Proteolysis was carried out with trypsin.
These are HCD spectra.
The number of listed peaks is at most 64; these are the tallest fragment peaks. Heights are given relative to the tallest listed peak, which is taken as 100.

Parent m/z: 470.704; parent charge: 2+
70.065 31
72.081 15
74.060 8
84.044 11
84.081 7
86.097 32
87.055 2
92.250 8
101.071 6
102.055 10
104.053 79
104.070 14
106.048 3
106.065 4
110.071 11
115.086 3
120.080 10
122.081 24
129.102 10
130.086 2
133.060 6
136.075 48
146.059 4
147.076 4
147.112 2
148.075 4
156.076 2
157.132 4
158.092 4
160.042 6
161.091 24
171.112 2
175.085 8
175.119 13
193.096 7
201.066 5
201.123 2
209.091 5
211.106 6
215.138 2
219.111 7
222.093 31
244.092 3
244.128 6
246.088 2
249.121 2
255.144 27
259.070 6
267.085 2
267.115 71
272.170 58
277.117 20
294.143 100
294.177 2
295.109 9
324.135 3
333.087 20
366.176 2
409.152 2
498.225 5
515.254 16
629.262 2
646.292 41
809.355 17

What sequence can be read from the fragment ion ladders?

Precursor neutral mass is 939.393 Da (m/z 470.704, charge state 2+).

y series | from C-terminus | start H2O + H+ (19.018):
y1 175.119: +156.101 = R
y2 272.170: +97.051 = P
y4 515.254: +243.084 = possibly D + Q, or E + N, or G + W
y5 646.292: +131.038 = M
y6 809.355: +163.063 = Y
Spacing between the final y ion and MH+: 131.05 = M

Combined: MYM<gap 243.084>PR. These steps give only the mass of each gap.

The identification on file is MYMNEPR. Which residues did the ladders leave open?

- NE: calculated 243.086, observed 243.084
The whole peptide comes to 939.394 Da, against 939.393 measured.

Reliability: confident
Matched peaks: 175.119 is y1, 272.170 is y2, 515.254 is y4, 646.292 is y5, 809.355 is y6, 295.109 is b2, 158.092 is y1-NH3, 255.144 is y2-NH3, 498.225 is y4-NH3, 629.262 is y5-NH3, 267.115 is a2, 244.092 is int. NE, 246.088 is int. MN, 409.152 is int. YMN, 70.065 is P immonium, 84.044 is E-H2O immonium, 87.055 is N immonium, 102.055 is E immonium, 104.053 is M immonium, 136.075 is Y immonium